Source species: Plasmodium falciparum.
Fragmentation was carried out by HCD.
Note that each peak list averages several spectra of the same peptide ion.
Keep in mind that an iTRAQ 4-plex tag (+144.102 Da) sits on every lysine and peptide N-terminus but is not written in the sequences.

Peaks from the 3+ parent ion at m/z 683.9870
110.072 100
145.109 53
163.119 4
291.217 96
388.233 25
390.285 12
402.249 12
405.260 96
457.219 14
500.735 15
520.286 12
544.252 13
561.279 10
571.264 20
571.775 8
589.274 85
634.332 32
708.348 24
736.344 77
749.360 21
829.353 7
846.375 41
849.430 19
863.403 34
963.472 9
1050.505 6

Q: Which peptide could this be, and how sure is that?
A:
1. ENSNFINSHNDNDNK [high, 99%]

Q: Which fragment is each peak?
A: 110.072 = imm. H, 145.109 = cleaved tag, 291.217 = y1, 388.233 = y2-NH3, 405.260 = y2, 457.219 = b3-H2O, 500.735 = y7^2+, 520.286 = y3, 544.252 = y8^2+, 561.279 = a4, 571.264 = b4-H2O, 589.274 = b4, 634.332 = y4, 708.348 = a5, 736.344 = b5, 749.360 = y5, 846.375 = y6-NH3, 849.430 = b6, 863.403 = y6, 963.472 = b7, 1050.505 = b8